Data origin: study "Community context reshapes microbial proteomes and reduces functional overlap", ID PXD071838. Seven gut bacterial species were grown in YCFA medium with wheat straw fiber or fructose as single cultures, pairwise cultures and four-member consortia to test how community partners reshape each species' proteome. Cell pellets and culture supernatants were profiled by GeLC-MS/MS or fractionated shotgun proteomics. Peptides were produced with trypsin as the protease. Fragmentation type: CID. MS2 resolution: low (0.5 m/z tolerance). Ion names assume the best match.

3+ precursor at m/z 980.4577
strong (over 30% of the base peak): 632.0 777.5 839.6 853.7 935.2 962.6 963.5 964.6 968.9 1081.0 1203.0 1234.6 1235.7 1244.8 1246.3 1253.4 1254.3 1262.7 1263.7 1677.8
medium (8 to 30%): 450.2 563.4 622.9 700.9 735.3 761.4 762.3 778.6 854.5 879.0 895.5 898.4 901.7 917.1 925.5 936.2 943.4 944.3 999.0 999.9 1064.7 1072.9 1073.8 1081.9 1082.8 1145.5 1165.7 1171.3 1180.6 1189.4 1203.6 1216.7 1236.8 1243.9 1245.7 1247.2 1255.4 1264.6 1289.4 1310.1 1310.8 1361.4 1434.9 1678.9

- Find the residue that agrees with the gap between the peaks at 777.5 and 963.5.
  Gap 186.0: tryptophan (W), residue mass 186.1.

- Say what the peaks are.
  {"450.2": "y4", "563.4": "y5", "632.0": "y11^2", "761.4": "y14^2", "777.5": "y7", "778.6": "y7 M+1", "839.6": "b15^2", "853.7": "y16^2", "879.0": "b16-H2O^2", "935.2": "y17^2", "943.4": "b8", "963.5": "y8", "964.6": "y8 M+1", "999.0": "y18^2", "1064.7": "y9", "1165.7": "y10", "1189.4": "b21^2", "1203.0": "y21^2", "1234.6": "b10", "1235.7": "b10 M+1", "1253.4": "y22^2", "1262.7": "y11", "1263.7": "y11 M+1", "1289.4": "b23^2", "1677.8": "b15", "1678.9": "b15 M+1"}

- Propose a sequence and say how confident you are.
  GYTLTDEYKYPSSGDPTTWDVLSTSR [99%]

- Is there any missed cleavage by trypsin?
  The peptide has 1, after K9.

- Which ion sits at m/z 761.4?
  At m/z 761.4: y14^2, corresponding to the last 14 residues (SGDPTTWDVLSTSR), charge 2+.

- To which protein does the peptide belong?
  Oligopeptide transport system substrate-binding protein (SAMN02745229_00303, A0A1M5QH46, Butyrivibrio fibrisolvens), residues 194 to 219.